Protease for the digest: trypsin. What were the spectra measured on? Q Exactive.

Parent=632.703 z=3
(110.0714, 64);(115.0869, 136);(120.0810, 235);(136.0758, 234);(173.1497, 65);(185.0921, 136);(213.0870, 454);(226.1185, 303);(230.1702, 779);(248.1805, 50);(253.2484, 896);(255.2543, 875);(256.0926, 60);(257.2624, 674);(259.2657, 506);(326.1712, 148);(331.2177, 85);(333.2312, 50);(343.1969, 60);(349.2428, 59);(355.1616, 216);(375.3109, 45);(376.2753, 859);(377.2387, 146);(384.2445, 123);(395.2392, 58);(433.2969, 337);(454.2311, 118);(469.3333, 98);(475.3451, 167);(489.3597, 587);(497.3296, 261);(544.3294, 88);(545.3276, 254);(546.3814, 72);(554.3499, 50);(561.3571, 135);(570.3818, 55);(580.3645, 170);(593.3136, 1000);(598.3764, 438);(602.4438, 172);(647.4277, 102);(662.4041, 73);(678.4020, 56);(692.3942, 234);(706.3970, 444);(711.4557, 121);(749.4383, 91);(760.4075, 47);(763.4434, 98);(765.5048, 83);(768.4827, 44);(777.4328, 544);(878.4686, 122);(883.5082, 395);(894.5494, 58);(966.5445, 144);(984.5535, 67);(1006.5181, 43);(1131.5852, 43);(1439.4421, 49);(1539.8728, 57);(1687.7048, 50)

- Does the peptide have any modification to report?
  Yes, it has a TMT 6/10/11-plex tag on the N-terminus and a TMT 6/10/11-plex tag on K12.

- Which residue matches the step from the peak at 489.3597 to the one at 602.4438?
  Gap of 113.0841 observed, consistent with residue mass 113.0841 for leucine or isoleucine (L/I).

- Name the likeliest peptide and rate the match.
  (tmt)-TFDLAPQEYILK(tmt)
Estimated confidence: 0.99

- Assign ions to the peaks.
  120.0810 (Imm-F), 136.0758 (Imm-Y), 230.1702 (intact tag), 331.2177 (b1), 355.1616 (int PQE), 376.2753 (y1), 489.3597 (y2), 593.3136 (b3), 602.4438 (y3), 678.4020 (a4), 706.3970 (b4), 749.4383 (a5), 765.5048 (y4), 777.4328 (b5), 894.5494 (y5), 1131.5852 (b8)

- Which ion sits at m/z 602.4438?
  You are looking at y3 at m/z 602.4438, which corresponds to the last 3 residues (ILK), charge 1+.

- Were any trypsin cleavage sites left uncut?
  The peptide contains none.